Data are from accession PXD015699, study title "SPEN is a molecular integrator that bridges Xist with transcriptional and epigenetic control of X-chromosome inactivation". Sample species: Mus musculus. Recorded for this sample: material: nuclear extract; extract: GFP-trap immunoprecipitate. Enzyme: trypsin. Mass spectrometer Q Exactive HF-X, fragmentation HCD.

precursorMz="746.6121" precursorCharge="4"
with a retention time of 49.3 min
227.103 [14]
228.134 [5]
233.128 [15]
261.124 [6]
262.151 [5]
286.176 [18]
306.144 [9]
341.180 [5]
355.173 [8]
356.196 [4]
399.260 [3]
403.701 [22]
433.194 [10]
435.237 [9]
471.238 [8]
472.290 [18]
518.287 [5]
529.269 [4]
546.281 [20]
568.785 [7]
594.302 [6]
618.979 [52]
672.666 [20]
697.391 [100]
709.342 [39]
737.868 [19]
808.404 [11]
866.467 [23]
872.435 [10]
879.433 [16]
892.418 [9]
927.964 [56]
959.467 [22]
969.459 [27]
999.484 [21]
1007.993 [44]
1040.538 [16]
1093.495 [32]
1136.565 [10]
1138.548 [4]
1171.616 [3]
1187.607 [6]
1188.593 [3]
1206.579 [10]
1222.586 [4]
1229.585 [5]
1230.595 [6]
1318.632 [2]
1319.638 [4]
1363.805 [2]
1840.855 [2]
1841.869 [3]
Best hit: ASHHIYPYPSSQEDEEWLRPVMRR
ID confidence: very likely
Also possible: none found
Modifications: none
Calculated mass: 2982.4195 Da
Precursor error: -0.1 ppm
Cleavages seen: 8 of 23
From protein: SWI/SNF complex subunit SMARCC1 (Smarcc1, P97496)
Residues: 201-224
Taxon: Mus musculus
Residues whose order the peaks leave open: A1-H4, E13-R24
Assigned peaks:
355.173	b6++
403.701	b7++
433.194	b4+
518.287	a5+
546.281	b5+
709.342	b6+
808.404	y12++
872.435	y13++
959.467	y15++
969.459	b8+
999.484	y16-NH3++
1007.993	y16++